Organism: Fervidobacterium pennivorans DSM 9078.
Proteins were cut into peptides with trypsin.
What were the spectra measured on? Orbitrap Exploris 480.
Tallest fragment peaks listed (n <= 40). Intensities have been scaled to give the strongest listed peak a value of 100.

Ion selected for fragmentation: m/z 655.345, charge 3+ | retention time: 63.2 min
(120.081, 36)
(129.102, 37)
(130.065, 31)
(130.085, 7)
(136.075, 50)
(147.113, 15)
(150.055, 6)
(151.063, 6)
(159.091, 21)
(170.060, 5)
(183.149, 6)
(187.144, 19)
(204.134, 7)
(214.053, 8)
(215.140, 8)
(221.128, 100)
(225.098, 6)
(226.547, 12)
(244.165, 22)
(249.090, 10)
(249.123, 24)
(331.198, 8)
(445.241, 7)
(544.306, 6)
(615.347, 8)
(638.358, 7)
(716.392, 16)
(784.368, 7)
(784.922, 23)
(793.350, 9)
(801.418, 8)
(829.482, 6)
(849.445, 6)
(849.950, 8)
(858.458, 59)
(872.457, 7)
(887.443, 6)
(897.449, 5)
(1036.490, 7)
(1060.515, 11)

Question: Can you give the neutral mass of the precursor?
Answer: 1963.013 Da, obtained as 3 × (m/z − 1.00728).

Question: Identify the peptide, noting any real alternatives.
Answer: TFFSERPGNVLTAVNSPK [confident, 99%]

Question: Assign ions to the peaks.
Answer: y1 +K = 147.113, y2 +P = 244.165, y3 +S = 331.198, y4 +N = 445.241, y5 +V = 544.306, y6 +A = 615.347, y7 +T = 716.392, y8 +L = 829.482, y15++ = 784.922, y16++ +F = 858.458, b2 +TF = 249.123, b9 = 1036.490, y1-H2O = 129.102, y1-NH3 = 130.085, y16-H2O++ = 849.445, y16-NH3++ = 849.950, a2 = 221.128, int LT-CO = 187.144, int LT = 215.140, F immonium = 120.081

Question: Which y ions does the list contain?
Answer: y1, y2, y3, y4, y5, y6, y7, y8, y15 and y16.

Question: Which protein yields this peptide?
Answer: Serine-pyruvate aminotransferase/archaeal aspartate aminotransferase (Ferpe_0342, H9UAE0), residues 282 to 299.

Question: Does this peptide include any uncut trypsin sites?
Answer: No, none.